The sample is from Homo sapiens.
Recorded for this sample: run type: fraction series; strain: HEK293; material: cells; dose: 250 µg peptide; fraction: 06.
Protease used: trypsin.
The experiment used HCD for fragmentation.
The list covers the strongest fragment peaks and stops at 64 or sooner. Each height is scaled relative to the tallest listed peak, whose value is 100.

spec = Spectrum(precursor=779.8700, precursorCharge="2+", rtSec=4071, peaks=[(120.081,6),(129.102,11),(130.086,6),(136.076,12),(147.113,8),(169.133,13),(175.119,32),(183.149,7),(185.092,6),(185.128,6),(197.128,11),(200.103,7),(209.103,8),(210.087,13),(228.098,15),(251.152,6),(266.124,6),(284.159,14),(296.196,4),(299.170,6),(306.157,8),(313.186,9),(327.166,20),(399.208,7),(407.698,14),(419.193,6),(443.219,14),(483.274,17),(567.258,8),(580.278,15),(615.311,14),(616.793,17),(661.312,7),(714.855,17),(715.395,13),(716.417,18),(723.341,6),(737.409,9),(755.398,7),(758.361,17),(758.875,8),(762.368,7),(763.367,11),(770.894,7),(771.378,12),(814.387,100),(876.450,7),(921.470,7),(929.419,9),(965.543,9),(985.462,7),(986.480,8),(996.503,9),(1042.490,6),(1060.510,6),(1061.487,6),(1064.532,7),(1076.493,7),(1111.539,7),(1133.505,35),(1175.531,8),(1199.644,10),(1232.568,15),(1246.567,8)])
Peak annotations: 175.119 (y1) | 306.157 (y2) | 443.219 (y3) | 580.278 (y4) | 814.387 (y6) | 407.698 (y6 2+) | 929.419 (y7) | 1076.493 (y8) | 1133.505 (y9) | 567.258 (y9 2+) | 1232.568 (y10) | 616.793 (y10 2+) | 714.855 (y12 2+) | 228.098 (b2) | 327.166 (b3) | 210.087 (b2-H2O) | 200.103 (a2) | 299.170 (a3) | 169.133 (int(PV-CO)) | 197.128 (int(PV)) | 296.196 (int(PVV)) | 419.193 (int(VGFD)) | 615.311 (int(PVVGFD)) | 120.081 (immonium F)
Match: (carb)-SPVVGFDPHHHMR [99%]
Mods: carbamylation on the N-terminus; Calculated monoisotopic mass: 1557.7259 Da; Bond coverage: 11 of 12; Protein: Transducin-like enhancer protein 4 (TLE4, Q04727); Position in protein: 419-431; Taxon: Homo sapiens; Residues the ladder does not order: P8-H9